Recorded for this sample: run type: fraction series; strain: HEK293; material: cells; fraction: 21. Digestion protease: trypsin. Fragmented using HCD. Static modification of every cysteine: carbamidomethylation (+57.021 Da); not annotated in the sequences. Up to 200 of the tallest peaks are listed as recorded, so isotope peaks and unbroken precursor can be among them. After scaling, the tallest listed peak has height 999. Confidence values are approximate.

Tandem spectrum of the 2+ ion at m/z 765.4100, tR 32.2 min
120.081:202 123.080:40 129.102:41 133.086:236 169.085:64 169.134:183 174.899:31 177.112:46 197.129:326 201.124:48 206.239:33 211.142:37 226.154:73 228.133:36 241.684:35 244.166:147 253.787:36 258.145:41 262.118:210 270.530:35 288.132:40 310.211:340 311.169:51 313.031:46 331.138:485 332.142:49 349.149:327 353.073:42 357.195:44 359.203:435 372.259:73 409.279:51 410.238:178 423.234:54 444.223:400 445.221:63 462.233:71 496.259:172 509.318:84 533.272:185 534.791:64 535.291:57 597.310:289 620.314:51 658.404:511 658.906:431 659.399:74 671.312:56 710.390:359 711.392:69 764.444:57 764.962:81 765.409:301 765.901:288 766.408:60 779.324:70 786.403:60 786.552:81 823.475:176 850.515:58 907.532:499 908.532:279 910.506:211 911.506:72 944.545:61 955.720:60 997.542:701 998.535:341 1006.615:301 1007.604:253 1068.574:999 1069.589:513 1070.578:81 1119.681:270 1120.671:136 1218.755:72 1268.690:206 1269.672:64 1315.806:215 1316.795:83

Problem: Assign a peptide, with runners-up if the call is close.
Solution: [+43.0058]-AFSIASSLLTHPSR - very high

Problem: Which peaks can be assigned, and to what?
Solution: 120.081 is imm F; 201.124 is int(SI); 262.118 is b2+; 331.138 is b3-H2O+; 332.142 is b3-H2O+ 13C; 349.149 is b3+; 359.203 is y3+; 444.223 is b4-H2O+; 462.233 is b4+; 496.259 is y4+; 533.272 is b5+; 534.791 is y10++; 535.291 is y10++ 13C; 597.310 is y5+; 710.390 is y6+; 711.392 is y6+ 13C; 765.409 is parent++; 823.475 is y7+; 910.506 is y8+; 911.506 is y8+ 13C; 997.542 is y9+; 1068.574 is y10+; 1268.690 is y12+

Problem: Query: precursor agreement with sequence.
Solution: With a calculated m/z of 765.4072, the error comes to +3.7 ppm.

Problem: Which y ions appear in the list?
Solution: y3, y4, y5, y6, y7, y8, y9, y10 and y12.